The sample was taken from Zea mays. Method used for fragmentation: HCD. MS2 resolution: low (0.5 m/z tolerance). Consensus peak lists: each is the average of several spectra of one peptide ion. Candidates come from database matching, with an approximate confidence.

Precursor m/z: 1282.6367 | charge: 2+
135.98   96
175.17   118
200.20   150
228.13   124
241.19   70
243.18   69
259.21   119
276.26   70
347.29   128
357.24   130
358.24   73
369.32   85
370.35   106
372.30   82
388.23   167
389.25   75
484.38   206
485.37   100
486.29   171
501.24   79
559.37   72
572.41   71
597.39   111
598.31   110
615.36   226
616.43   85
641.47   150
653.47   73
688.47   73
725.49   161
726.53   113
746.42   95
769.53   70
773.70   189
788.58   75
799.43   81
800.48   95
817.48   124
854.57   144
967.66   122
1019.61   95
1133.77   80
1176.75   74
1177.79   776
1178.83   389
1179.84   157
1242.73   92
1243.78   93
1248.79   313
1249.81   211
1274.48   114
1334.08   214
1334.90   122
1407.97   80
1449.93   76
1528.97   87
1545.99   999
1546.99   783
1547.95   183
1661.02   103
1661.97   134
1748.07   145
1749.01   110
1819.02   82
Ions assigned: 175.17 [y1] | 276.26 [y2] | 347.29 [y3] | 484.38 [y4] | 725.49 [y6] | 854.57 [y7] | 967.66 [y8] | 1177.79 [y10] | 1248.79 [y11] | 1545.99 [y14] | 773.70 [y14²⁺] | 1661.02 [y15] | 1748.07 [y16] | 1819.02 [y17] | 228.13 [b2] | 357.24 [b3] | 486.29 [b4] | 615.36 [b5] | 746.42 [b6] | 817.48 [b7] | 1019.61 [b9] | 259.21 [y2-NH3] | 1528.97 [y14-NH3] | 799.43 [b7-H2O] | 800.48 [b7-NH3] | 200.20 [a2] | 597.39 [y5 or b5-H2O] | 616.43 [b5 M+1] | 1178.83 [y10 M+1] | 1249.81 [y11 M+1] | 1546.99 [y14 M+1] | 1749.01 [y16 M+1]
Proposed peptide: NIEEEMASDPSLAPILEQLHATR (confidence 0.99)
Modifications: none
Calculated mass: 2563.2588 Da
Bond coverage: 17 of 22
Residues the ladder does not order: N1-I2, P10-L12, P14-I15, Q18-L19